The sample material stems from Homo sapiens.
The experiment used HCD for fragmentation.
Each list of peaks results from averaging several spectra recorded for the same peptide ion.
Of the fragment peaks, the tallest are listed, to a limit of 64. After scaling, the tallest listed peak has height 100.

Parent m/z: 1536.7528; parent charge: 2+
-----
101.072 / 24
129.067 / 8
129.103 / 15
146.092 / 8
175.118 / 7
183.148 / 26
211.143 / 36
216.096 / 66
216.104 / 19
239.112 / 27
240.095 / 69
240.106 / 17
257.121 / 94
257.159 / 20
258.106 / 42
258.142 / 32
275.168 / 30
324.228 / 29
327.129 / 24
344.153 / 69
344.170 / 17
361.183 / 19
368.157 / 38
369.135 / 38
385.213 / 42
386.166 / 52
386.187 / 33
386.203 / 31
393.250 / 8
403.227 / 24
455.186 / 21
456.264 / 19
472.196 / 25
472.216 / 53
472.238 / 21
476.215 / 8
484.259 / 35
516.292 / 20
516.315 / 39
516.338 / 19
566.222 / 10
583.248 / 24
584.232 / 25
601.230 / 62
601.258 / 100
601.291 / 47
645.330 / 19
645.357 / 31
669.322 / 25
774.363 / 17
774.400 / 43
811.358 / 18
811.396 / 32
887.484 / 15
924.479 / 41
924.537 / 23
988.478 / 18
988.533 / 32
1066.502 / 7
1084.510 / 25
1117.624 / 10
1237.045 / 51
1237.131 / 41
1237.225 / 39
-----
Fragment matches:
101.072 Q immonium
129.103 y1-H2O
216.096 b2
257.159 y2-H2O
258.142 y2-NH3
275.168 y2
324.228 internal PLL
327.129 b3-NH3
344.153 b3
368.157 internal QQE-H2O
385.213 y3-H2O
386.166 internal QQE
386.203 y3-NH3
403.227 y3
455.186 b4-NH3
472.216 b4
476.215 internal PSYQ
484.259 internal PLLC(+57.02)
516.315 y4
583.248 b5-H2O
584.232 b5-NH3
601.258 b5
645.357 y5
774.400 y6
811.396 b7
887.484 y7
924.479 b8
988.533 y8
1066.502 b9-H2O
1084.510 b9
Possible identities: {"SQQQEPLLC(+57.02)PSYQSYFKTIEELQQK": 0.99}
Modified residues: carbamidomethylation on C9
Monoisotopic mass: 3071.4910 Da
Cleavages seen: 14 of 24
Order not fixed by the main ion series: S1-Q2, P6-L7, P10-K17, Q24-K25